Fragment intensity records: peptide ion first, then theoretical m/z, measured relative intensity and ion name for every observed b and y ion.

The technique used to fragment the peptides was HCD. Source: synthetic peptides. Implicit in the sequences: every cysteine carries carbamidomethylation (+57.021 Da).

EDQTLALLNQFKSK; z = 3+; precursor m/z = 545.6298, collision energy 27
147.113  3 (y(1))
234.145  8 (y(2))
245.077  4 (b(2))
362.240  3 (y(3))
373.135  2 (b(3))
376.208  8 (y(6) 2+)
432.751  23 (y(7) 2+)
474.183  1 (b(4))
489.293  31 (y(8) 2+)
509.308  8 (y(4))
524.811  100 (y(9) 2+)
581.353  49 (y(10) 2+)
631.877  55 (y(11) 2+)
637.367  7 (y(5))
658.304  2 (b(6))
695.906  15 (y(12) 2+)
751.410  23 (y(6))
753.420  9 (y(13) 2+)
771.388  1 (b(7))
864.494  16 (y(7))
977.578  6 (y(8))
1048.615  5 (y(9))

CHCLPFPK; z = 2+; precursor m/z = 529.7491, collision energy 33
147.113  33 (y(1))
244.166  100 (y(2))
286.109  1 (b(4) 2+)
298.097  48 (b(2))
334.636  5 (b(5) 2+)
391.234  6 (y(3))
449.734  23 (y(7) 2+)
458.127  29 (b(3))
488.287  19 (y(4))
571.212  33 (b(4))
601.371  7 (y(5))
668.264  5 (b(5))
761.401  25 (y(6))
815.333  17 (b(6))
898.460  2 (y(7))

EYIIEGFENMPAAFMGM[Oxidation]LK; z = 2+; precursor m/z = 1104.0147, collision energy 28
147.113  2 (y(1))
260.197  5 (y(2))
293.113  36 (b(2))
406.197  52 (b(3))
464.254  13 (y(4))
519.281  10 (b(4))
595.294  17 (y(5))
648.324  12 (b(5))
705.345  5 (b(6))
742.363  18 (y(6))
813.400  11 (y(7))
852.414  11 (b(7))
884.437  4 (y(8))
901.420  4 (y(16) 2+)
981.490  100 (y(9))
1112.530  17 (y(10))
1226.573  34 (y(11))
1355.616  26 (y(12))
1502.684  11 (y(13))
1559.705  26 (y(14))
1688.748  10 (y(15))

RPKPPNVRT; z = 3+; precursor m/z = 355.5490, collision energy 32
240.158  26 (b(4) 2+)
254.161  43 (b(2))
276.167  6 (y(2))
288.684  1 (b(5) 2+)
293.669  7 (y(5) 2+)
342.195  22 (y(6) 2+)
345.706  2 (b(6) 2+)
375.235  14 (y(3))
382.256  62 (b(3))
395.240  1 (b(7) 2+)
479.309  5 (b(4))
489.278  29 (y(4))
586.331  100 (y(5))
683.383  24 (y(6))
811.478  1 (y(7))
908.531  2 (y(8))

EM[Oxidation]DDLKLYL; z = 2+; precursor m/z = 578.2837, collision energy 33
132.102  84 (y(1))
277.085  19 (b(2))
295.165  100 (y(2))
507.139  10 (b(4))
536.344  45 (y(4))
620.223  14 (b(5))
649.428  17 (y(5))
764.455  9 (y(6))
861.402  28 (b(7))
879.482  31 (y(7))
1024.466  12 (b(8))

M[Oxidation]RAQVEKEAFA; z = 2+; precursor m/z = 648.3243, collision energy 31
237.123  35 (y(2))
304.144  7 (b(2))
308.160  6 (y(3))
375.181  4 (b(3))
430.226  8 (b(7) 2+)
437.203  5 (y(4))
494.748  72 (b(8) 2+)
503.239  18 (b(4))
530.266  100 (b(9) 2+)
565.298  9 (y(5))
602.308  40 (b(5))
603.800  56 (b(10) 2+)
694.341  4 (y(6))
731.350  73 (b(6))
859.445  21 (b(7))
988.488  18 (b(8))
1059.525  13 (b(9))

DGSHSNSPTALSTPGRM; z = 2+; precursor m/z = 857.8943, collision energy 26
363.181  3 (y(3))
397.147  44 (b(4))
460.234  89 (y(4))
484.179  33 (b(5))
561.281  38 (y(5))
598.222  23 (b(6))
648.313  54 (y(6))
685.254  52 (b(7))
728.354  60 (y(14) 2+)
761.397  26 (y(7))
771.870  15 (y(15) 2+)
783.369  24 (b(16) 2+)
800.381  100 (y(16) 2+)
832.435  14 (y(8))
883.354  7 (b(9))
933.482  4 (y(9))
954.391  16 (b(10))
1030.535  77 (y(10))
1067.475  24 (b(11))
1117.567  31 (y(11))
1154.507  9 (b(12))
1231.610  26 (y(12))
1255.555  12 (b(13))
1318.642  36 (y(13))

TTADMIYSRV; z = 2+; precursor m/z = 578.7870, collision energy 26
118.086  1 (y(1))
203.103  38 (b(2))
274.187  3 (y(2))
361.219  13 (y(3))
389.167  17 (b(4))
520.207  7 (b(5))
524.283  62 (y(4))
633.291  4 (b(6))
637.367  45 (y(5))
768.407  33 (y(6))
883.434  51 (y(7))
954.471  100 (y(8))
1055.519  6 (y(9))